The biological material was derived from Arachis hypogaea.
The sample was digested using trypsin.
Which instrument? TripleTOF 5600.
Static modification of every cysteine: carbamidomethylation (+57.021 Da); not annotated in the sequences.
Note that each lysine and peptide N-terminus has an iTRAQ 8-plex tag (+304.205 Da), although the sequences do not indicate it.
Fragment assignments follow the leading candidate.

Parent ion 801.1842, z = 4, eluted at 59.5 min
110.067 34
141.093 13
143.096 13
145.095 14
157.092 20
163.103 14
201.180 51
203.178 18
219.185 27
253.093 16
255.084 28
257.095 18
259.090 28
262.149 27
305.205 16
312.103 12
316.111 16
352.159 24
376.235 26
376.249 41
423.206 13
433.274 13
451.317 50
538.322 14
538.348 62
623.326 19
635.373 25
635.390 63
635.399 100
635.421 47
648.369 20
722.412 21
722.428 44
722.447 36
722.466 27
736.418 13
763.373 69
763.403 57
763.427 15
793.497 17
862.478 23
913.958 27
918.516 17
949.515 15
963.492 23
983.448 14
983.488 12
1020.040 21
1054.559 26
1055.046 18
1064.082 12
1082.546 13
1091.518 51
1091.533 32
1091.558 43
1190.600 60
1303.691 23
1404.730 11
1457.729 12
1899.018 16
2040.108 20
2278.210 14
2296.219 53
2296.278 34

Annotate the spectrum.
352.159 VDH internal, 376.249 b1, 433.274 b2, 451.317 y1, 538.348 y2, 635.399 y3, 648.369 b4, 722.428 y4, 763.403 b5, 913.958 b15(2+), 963.492 b16(2+), 1020.040 b17(2+), 1054.559 b18-H2O(2+), 1055.046 b18-NH3(2+), 1091.533 b8, 1190.600 b9, 1303.691 b10, 1404.730 b11, 1457.729 b12-H2O, 2278.210 b20-H2O, 2296.219 b20

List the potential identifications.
{"AGSQDVNDVLTAVDHVISLGLASPSK": "very high, 99%"}